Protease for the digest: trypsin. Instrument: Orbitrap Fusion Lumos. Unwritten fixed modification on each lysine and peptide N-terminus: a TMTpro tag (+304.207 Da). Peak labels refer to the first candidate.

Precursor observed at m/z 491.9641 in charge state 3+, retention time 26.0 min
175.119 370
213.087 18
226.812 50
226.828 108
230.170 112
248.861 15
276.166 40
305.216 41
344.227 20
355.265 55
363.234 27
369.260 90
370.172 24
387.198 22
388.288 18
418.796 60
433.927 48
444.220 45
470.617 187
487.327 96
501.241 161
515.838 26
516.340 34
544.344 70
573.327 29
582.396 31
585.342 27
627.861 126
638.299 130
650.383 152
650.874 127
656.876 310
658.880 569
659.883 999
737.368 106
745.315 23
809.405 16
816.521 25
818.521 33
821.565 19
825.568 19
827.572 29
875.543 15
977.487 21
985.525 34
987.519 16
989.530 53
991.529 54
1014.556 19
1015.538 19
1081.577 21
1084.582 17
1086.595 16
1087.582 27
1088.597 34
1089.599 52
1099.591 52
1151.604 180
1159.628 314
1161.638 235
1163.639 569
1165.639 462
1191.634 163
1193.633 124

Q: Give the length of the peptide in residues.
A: 8 residues long.

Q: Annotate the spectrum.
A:
y1	175.119
intact tag	305.216
b1^2+	369.260
y3-NH3	370.172
y3	387.198
b2^2+	418.796
y4	444.220
b3^2+	487.327
y5	501.241
b4^2+	515.838
b5^2+	544.344
y6	638.299
b7^2+	650.383
y7	737.368

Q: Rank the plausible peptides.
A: KVHGGPDR (prob. 0.99)

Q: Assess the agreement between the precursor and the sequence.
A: We calculate m/z 491.9642, so the error is -0.3 ppm.